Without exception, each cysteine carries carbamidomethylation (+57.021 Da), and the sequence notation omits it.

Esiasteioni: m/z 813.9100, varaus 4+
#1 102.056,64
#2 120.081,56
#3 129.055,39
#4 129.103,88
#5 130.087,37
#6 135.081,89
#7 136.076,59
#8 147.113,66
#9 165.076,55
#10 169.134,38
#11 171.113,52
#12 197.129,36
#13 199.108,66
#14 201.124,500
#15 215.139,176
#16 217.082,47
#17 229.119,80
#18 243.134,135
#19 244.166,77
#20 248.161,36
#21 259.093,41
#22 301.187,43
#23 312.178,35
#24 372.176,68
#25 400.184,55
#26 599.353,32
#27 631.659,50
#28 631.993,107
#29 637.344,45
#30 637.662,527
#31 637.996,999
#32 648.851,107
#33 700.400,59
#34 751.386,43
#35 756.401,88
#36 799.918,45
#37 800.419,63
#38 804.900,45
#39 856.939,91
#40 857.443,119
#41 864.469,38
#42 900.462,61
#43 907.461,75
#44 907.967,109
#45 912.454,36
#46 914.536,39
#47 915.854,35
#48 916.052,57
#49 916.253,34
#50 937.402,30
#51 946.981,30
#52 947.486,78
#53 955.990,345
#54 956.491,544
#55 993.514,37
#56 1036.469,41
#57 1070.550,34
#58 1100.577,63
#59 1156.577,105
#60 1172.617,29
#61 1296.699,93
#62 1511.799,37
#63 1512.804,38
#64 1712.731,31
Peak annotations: [(102.056, "imm. E"), (129.103, "y1-H2O"), (130.087, "y1-NH3"), (147.113, "y1"), (244.166, "a2"), (248.161, "y2"), (372.176, "ELE internal"), (400.184, "PTNS internal"), (599.353, "y5"), (637.662, "y17+++"), (637.996, "y17+++ M+1"), (700.400, "y6"), (756.401, "y13++"), (799.918, "y14++"), (800.419, "y14++ M+1"), (856.939, "y15++"), (857.443, "y15++ M+1"), (907.461, "y16++"), (907.967, "y16++ M+1"), (914.536, "y8"), (946.981, "y17-H2O++"), (947.486, "y17-NH3++"), (955.990, "y17++"), (956.491, "y17++ M+1"), (1172.617, "y10"), (1511.799, "y13"), (1512.804, "y13 M+1")]
Matches:
  (+42.01)-TKICVGCPRDIPTNSPELEETLTHTITK (90%)
PTMs: acetylation on the N-terminus
Elemental formula: C138H230N38O48S2
Bonds covered: 11 of 27
Protein: Kininogen-1 (KNG1, P01042)
Position in protein: 261-288
Taxon: Homo sapiens

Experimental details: Organism of origin: Homo sapiens. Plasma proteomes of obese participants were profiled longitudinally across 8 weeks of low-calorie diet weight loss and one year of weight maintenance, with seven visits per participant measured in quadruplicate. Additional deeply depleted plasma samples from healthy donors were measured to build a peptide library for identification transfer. Sample conditions: material: blood plasma; clinical group: obesity; extract: undepleted plasma digest. Frag. method: HCD.